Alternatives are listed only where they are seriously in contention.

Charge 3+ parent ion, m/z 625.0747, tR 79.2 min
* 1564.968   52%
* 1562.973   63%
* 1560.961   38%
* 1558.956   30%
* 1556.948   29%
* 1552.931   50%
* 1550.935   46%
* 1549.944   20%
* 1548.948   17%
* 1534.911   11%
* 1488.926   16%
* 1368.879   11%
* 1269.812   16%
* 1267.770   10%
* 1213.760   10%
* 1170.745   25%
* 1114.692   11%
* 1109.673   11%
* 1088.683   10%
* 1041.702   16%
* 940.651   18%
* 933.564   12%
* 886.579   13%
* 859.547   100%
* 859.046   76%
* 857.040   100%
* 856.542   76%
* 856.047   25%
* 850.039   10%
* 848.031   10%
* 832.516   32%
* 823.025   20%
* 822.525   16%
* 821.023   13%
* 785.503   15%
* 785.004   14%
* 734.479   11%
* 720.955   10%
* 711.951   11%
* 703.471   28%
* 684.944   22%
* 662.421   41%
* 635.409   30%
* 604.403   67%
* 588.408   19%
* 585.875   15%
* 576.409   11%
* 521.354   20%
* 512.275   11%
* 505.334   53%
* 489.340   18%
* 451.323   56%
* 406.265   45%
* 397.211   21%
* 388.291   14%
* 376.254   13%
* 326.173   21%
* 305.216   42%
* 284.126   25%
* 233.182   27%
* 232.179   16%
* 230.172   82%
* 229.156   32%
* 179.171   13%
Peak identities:
* 451.323 = y1 +K[+304.2071]
* 940.651 = y3 +GK[+304.2071]
* 1041.702 = y4 +T
* 521.354 = y4²⁺
* 1170.745 = y5 +E
* 585.875 = y5²⁺
* 1269.812 = y6 +V
* 635.409 = y6²⁺
* 1368.879 = y7 +V
* 684.944 = y7²⁺
* 734.479 = y8²⁺ +V
* 406.265 = b1 +[+304.2071]-T
* 505.334 = b2 +V
* 604.403 = b3 +V
* 703.471 = b4 +V
* 832.516 = b5 +E
* 933.564 = b6 +T
* 711.951 = b8²⁺ +GK[+304.2071]
* 576.409 = a3
* 305.216 = whole tag
Leading candidate: [+304.2071]-TVVVETGK[+304.2071]K[+304.2071]
Certainty: 99%
PTMs: a TMTpro tag on the N-terminus, a TMTpro tag on K8 and a TMTpro tag on K9
Calculated monoisotopic mass: 1872.1866 Da
Precursor mass error: +8.4 ppm
Matched intensity: 30%
From protein: TOX high mobility group box family member 4 (Tox4, Q8BU11)
Residues: 200-208
Neutral mass: 1872.202 Da

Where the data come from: Taxon: Mus musculus. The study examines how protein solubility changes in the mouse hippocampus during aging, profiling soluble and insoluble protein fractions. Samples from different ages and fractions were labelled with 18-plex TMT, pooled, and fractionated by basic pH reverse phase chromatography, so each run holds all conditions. The sample: run type: fraction series; material: hippocampus; fraction: 7. Protease: trypsin. The instrument was Orbitrap Exploris 480, and the fragmentation method was HCD.